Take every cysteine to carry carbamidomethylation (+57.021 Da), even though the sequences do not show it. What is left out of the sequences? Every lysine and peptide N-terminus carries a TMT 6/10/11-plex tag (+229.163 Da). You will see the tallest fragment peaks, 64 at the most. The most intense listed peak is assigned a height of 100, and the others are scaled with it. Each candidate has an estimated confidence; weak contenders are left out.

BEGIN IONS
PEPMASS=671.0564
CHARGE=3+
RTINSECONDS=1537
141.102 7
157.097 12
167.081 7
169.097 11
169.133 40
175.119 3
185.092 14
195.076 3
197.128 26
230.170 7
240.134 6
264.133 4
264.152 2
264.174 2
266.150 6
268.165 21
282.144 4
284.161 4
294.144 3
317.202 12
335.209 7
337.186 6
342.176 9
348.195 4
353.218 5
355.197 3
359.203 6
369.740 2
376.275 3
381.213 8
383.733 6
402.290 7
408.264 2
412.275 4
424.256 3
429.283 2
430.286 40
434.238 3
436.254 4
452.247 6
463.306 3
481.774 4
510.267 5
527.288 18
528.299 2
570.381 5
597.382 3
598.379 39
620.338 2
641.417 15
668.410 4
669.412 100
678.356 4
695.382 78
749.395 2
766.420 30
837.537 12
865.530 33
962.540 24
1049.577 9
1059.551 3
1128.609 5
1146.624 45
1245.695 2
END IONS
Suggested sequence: SLPAAPVPSPVAPAPAPSR
ID confidence: 99%
Modified residues: only the fixed ones | Calculated mass: 2010.1465 Da | Mass error: +0.4 ppm | Backbone bonds with an ion: 13 of 18 | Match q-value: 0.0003 | Neutral mass: 2010.147 Da | Order taken from the database: P3-A4, P10-V11, P13-A14, P15-A16, P17-S18
Peak identities: b5+ (669.412) | y7+ (695.382) | y12+ (1146.624) | int(PV-CO) (169.133) | b2+ (430.286) | b4+ (598.379) | b7+ (865.530) | y8+ (766.420) | int(PV) (197.128) | y10+ (962.540) | int(APV) (268.165) | y5+ (527.288) | a5+ (641.417) | int(PS) (185.092) | a7+ (837.537) | b1+ (317.202) | int(PS-CO) (157.097) | int(PA) (169.097) | y3-NH3+ (342.176) | y11+ (1049.577) | int(PVPS) (381.213) | a2+ (402.290) | int(PS-H2O) (167.081) | whole tag (230.170) | int(PA-CO) (141.102) | int(PAA) (240.134) | int(PSPVA) (452.247) | int(PAAP) (337.186) | y3+ (359.203) | int(PAP) (266.150) | a4+ (570.381) | y5-NH3+ (510.267) | int(LPAA) (353.218) | y12-H2O+ (1128.609) | y7-NH3+ (678.356) | y7++ (348.195) | y10++ (481.774) | int(PAAPV) (436.254) | b2-H2O+ (412.275) | int(PSP-H2O) (264.133) | int(VPS) (284.161) | int(PSP) (282.144) | y1+ (175.119) | int(PAPAP) (434.238) | int(SPVA) (355.197) | y8-NH3+ (749.395) | y5++ (264.152) | y13+ (1245.695)

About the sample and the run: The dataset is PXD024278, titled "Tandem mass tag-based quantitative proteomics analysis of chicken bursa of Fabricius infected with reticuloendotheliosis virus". Material from Gallus gallus was analysed. Sample details: strain: specific-pathogen-free chicken; material: bursa of Fabricius; fraction: 5. Proteolysis was carried out with trypsin. MS instrument: Q Exactive Plus | fragmentation: HCD.